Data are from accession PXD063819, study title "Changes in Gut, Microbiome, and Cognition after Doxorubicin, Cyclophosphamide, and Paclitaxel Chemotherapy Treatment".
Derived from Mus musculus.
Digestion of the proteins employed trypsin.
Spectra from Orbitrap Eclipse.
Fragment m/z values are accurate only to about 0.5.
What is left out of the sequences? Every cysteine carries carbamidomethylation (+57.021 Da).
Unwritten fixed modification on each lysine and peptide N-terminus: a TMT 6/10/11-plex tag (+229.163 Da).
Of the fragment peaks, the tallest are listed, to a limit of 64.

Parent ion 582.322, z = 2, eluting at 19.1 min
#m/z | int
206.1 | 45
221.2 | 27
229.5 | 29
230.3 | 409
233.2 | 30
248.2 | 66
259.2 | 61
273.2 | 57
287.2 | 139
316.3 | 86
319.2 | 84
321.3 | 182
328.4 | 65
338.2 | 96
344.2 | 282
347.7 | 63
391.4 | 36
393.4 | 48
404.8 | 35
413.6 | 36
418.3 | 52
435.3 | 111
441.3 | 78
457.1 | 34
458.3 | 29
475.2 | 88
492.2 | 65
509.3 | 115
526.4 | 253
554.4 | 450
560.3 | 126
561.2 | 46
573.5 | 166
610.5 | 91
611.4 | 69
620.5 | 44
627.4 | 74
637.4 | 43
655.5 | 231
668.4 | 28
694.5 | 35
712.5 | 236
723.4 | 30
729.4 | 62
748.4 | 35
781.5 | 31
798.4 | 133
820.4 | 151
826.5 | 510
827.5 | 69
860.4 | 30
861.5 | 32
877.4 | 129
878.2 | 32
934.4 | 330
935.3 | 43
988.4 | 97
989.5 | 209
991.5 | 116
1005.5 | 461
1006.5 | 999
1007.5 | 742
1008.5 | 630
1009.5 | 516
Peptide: GGPLTGNYR
Estimated probability: 0.99
Modifications: only the fixed ones
Chemical formula: C48[13C]4H83N14[15N]O15
Calculated mass: 1162.6298 Da
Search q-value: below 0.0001
From protein: Carbonic anhydrase 13 (Ca13, Q9D6N1)
Residues: 82-90
Neutral mass: 1162.629 Da
Labelled peaks: 259.2 [a1], 287.2 [b1], 316.3 [a2], 321.3 [y2-NH3], 338.2 [y2], 344.2 [b2], 435.3 [y3-NH3], 441.3 [b3], 492.2 [y4-NH3], 509.3 [y4], 526.4 [a4], 554.4 [b4], 573.5 [precursor-H2O++], 610.5 [y5], 627.4 [a5], 637.4 [b5-H2O], 655.5 [b5], 694.5 [b6-H2O], 712.5 [b6], 723.4 [y6], 798.4 [a7], 820.4 [y7], 826.5 [b7], 827.5 [b7 iso1], 860.4 [y8-NH3], 877.4 [y8], 878.2 [y8 iso1], 989.5 [b8]